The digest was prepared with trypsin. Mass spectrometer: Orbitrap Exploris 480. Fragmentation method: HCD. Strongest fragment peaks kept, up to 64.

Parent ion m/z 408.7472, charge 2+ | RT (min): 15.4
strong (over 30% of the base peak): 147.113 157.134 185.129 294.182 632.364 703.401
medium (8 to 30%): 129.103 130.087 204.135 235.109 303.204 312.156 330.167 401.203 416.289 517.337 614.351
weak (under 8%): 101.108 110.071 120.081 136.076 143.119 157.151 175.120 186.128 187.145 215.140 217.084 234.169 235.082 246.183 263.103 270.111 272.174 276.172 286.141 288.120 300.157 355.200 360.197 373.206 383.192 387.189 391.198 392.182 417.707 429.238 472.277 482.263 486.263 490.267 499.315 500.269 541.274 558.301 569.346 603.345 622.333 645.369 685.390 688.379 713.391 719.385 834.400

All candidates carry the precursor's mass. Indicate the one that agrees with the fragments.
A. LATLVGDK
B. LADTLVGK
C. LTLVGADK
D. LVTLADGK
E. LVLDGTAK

The answer is B. Ion types: b and y; matched: 4 for A, 10 for B, 3 for C, 3 for D and 2 for E.

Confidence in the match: very likely, 85%
Other possibilities: LADTIGVK [long shot, 10%]
Marked peaks (top candidate):
| m/z | ion |
|---|---|
| 101.108 | immonium K |
| 129.103 | y1-H2O |
| 130.087 | y1-NH3 |
| 147.113 | y1 |
| 157.134 | a2 |
| 185.129 | b2 |
| 187.145 | internal TL-CO |
| 204.135 | y2 |
| 215.140 | internal TL |
| 217.084 | internal DT |
| 270.111 | internal ADT-H2O |
| 288.120 | internal ADT |
| 300.157 | b3 |
| 303.204 | y3 |
| 312.156 | internal DTL-H2O |
| 330.167 | internal DTL |
| 383.192 | b4-H2O |
| 401.203 | b4 |
| 416.289 | y4 |
| 429.238 | internal DTLV |
| 517.337 | y5 |
| 614.351 | y6-H2O |
| 632.364 | y6 |
| 685.390 | y7-H2O |
| 703.401 | y7 |